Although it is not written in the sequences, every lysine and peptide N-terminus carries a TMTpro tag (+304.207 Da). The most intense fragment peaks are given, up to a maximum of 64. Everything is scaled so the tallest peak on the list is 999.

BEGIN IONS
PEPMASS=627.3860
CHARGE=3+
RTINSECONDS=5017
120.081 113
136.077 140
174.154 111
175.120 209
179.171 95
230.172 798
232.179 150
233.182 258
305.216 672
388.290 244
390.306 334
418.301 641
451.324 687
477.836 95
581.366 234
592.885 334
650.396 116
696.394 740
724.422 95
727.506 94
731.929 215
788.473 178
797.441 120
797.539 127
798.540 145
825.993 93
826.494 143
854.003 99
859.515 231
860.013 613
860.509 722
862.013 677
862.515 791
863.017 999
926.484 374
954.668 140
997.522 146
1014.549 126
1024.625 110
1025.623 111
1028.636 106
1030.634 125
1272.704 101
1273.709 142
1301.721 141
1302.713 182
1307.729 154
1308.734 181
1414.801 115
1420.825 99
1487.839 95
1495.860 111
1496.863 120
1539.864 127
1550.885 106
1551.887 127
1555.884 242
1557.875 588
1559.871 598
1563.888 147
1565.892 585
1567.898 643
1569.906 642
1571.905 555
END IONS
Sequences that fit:
#1 LYDTEAKK | confident, 99%
Modified residues: only the fixed ones
Molecular formula: C67[13C]21H145N13[15N]6O24
Theoretical neutral mass: 1879.1236 Da
Precursor mass error: +6.7 ppm
Share of listed intensity explained: 27%
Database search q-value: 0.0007
Source protein: WD repeat-containing protein 91 (Wdr91, Q7TMQ7)
Position in protein: 478-485
Taxon: Mus musculus
Neutral mass: 1879.136 Da
Peak assignments: b3 at 696.394, y1 at 451.324, intact tag at 305.216, b1 at 418.301, b5 at 926.484, a1 at 390.306, y5^2 at 592.885, b2 at 581.366, y7^2 at 731.929, b6 at 997.522, immonium Y at 136.077, y3 at 954.668, b4 at 797.441, y6^2 at 650.396, y3^2 at 477.836

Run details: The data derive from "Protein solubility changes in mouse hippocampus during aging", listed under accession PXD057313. Sample organism: Mus musculus. Experimental condition: run type: fraction series; material: hippocampus; fraction: 8. Proteolysis was carried out with trypsin. The instrument was Orbitrap Exploris 480, and the fragmentation method was HCD.